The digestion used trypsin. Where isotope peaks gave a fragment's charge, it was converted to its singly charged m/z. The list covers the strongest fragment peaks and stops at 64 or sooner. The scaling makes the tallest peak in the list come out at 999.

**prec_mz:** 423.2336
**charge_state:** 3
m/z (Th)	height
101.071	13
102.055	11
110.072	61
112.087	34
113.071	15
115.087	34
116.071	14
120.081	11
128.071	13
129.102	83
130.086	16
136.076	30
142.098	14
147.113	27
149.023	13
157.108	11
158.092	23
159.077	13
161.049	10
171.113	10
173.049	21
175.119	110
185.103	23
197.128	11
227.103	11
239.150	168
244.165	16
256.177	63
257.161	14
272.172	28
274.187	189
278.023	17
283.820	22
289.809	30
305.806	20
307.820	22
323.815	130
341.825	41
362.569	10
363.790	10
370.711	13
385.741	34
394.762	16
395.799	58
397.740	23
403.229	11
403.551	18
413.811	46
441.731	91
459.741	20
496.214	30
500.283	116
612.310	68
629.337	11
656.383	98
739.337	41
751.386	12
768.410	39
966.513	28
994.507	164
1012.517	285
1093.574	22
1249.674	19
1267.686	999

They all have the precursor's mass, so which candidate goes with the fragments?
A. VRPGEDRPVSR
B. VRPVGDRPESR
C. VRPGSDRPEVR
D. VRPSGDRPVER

Choice C, VRPGSDRPEVR.

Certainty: very strong
Annotated peaks: 102.055 is imm. E, 112.087 is imm. R-NH3, 120.081 is b2-NH3++, 157.108 is y1-H2O, 158.092 is y1-NH3, 175.119 is y1, 239.150 is b2-NH3, 256.177 is b2, 257.161 is y2-NH3, 274.187 is y2, 403.229 is y3, 500.283 is y4, 612.310 is b6, 656.383 is y5, 751.386 is b7-NH3, 768.410 is b7, 966.513 is a9, 994.507 is b9, 1012.517 is y9, 1093.574 is b10, 1267.686 is p